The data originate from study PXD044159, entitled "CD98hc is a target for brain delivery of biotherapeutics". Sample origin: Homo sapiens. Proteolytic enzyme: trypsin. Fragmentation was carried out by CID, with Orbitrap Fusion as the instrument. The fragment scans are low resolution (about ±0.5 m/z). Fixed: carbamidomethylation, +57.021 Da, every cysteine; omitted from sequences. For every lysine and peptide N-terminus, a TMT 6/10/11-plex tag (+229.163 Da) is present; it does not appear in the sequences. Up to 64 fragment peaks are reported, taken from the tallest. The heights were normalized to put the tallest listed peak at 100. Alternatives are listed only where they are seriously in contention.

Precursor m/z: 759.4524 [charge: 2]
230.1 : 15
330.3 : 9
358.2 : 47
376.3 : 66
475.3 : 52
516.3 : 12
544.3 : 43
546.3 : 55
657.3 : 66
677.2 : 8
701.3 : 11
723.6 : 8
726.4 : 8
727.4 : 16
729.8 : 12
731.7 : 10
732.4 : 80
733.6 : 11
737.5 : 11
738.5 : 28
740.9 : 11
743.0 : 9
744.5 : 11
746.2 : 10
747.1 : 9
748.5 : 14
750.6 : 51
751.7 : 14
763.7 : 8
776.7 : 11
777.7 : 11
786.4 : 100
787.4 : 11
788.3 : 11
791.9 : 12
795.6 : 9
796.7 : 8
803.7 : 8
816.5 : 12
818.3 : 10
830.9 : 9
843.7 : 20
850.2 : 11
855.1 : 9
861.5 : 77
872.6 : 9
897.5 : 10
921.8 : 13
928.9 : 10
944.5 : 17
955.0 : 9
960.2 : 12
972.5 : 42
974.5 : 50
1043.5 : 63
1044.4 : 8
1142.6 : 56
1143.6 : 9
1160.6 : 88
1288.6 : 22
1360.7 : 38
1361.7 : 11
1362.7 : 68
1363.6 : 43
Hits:
#1 QWLEWAVK [probable, 90%]
Monoisotopic mass: 1516.8808 Da
Backbone bonds with an ion: 7 of 7
From protein: Transcriptional regulator ERG (ERG, P11308)
Residues: 141-148
Protein's organism: Homo sapiens
Precursor neutral mass: 1516.890 Da
Order not fixed by the main ion series: none
Assignments: a1 330.3; b1 358.2; y1 376.3; y2 475.3; a2 516.3; b2 544.3; y3 546.3; b3 657.3; y4 732.4; parent-H2O²⁺ 750.6; b4 786.4; b4+i 787.4; y5 861.5; a5 944.5; b5 972.5; y6 974.5; b6 1043.5; b6+i 1044.4; b7 1142.6; y7 1160.6